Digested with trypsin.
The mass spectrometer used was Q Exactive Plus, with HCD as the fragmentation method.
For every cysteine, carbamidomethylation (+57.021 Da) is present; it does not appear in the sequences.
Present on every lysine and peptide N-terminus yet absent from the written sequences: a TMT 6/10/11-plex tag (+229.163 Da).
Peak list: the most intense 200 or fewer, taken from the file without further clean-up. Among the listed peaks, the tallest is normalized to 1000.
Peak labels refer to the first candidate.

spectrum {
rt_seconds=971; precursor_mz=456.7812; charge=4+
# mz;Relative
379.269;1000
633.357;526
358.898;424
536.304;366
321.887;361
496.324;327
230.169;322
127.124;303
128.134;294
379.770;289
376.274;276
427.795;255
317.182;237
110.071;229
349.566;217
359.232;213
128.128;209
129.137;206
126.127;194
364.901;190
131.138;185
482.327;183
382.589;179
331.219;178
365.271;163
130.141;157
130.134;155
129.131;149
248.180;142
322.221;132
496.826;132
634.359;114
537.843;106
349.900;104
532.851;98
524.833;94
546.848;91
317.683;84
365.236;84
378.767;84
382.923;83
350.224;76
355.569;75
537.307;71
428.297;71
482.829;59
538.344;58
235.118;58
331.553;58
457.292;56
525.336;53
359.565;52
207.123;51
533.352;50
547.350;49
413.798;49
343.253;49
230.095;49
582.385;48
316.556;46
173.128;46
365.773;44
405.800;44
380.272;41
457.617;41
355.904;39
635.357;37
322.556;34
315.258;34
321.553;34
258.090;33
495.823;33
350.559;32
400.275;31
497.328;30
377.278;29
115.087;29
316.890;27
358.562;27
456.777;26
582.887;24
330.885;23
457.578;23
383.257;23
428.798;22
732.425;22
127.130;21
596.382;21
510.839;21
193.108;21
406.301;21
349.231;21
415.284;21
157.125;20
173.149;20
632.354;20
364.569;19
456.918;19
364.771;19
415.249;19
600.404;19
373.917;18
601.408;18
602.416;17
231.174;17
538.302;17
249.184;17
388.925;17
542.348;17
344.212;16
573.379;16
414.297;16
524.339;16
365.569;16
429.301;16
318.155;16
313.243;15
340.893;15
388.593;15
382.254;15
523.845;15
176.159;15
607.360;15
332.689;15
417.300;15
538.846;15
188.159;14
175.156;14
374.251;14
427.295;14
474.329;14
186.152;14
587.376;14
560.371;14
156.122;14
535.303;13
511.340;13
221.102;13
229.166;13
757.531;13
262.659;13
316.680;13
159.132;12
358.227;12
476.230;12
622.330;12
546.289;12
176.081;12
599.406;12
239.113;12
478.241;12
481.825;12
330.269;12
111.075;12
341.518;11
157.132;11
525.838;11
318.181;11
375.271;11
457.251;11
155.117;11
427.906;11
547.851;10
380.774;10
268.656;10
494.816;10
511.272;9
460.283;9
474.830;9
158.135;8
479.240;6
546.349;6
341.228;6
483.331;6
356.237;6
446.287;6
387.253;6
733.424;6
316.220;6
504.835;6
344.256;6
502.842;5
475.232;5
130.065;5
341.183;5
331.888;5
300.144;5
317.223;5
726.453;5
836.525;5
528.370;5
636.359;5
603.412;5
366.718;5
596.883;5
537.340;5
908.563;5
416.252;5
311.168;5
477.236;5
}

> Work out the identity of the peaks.
110.07 is immonium H, 111.08 is immonium H 13C, 126.13 is reporter, 127.12 is reporter, 127.13 is reporter, 128.13 is reporter, 128.13 is reporter, 129.13 is reporter, 129.14 is reporter, 130.13 is reporter, 130.14 is reporter, 131.14 is reporter, 207.12 is int PH-CO, 221.10 is int HT-H2O, 230.10 is int PC-CO, 230.17 is intact tag, 231.17 is intact tag 13C, 235.12 is int PH, 239.11 is int HT, 258.09 is int PC, 268.66 is y2++, 315.26 is a1, 317.18 is y3++, 317.68 is y3++ 13C, 331.22 is b5+++, 331.55 is b5+++ 13C, 331.89 is b5+++ 13C2, 343.25 is b1, 344.26 is b1 13C, 364.90 is b6+++, 365.24 is b6+++ 13C, 365.57 is b6+++ 13C2, 366.72 is y4++, 376.27 is y1, 377.28 is y1 13C, 379.27 is b3++, 379.77 is b3++ 13C, 380.27 is b3++ 13C2, 380.77 is b3++ 13C3, 400.28 is b2, 415.28 is int GK, 427.80 is b4++, 428.30 is b4++ 13C, 428.80 is b4++ 13C2, 429.30 is b4++ 13C3, 496.32 is b5++, 496.83 is b5++ 13C, 497.33 is b5++ 13C2, 536.30 is y2, 537.31 is y2 13C, 537.84 is b6-H2O++, 538.34 is b6-H2O++ 13C, 538.85 is b6-H2O++ 13C2, 546.85 is b6++, 547.35 is b6++ 13C, 547.85 is b6++ 13C2, 587.38 is b7-H2O++, 596.38 is b7++, 596.88 is b7++ 13C, 633.36 is y3, 634.36 is y3 13C, 635.36 is y3 13C2, 636.36 is y3 13C3, 732.43 is y4, 733.42 is y4 13C, 757.53 is b3

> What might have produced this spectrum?
1. IGKPHTVPCK	99%

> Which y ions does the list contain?
y1, y2, y3 and y4.

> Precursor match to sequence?
The deviation from the calculated m/z of 456.7838 is -5.6 ppm.

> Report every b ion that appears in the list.
b1, b2, b3, b4, b5, b6 and b7.

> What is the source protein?
Small ribosomal subunit protein uS5 (Rps2, P25444), residues 174 to 183.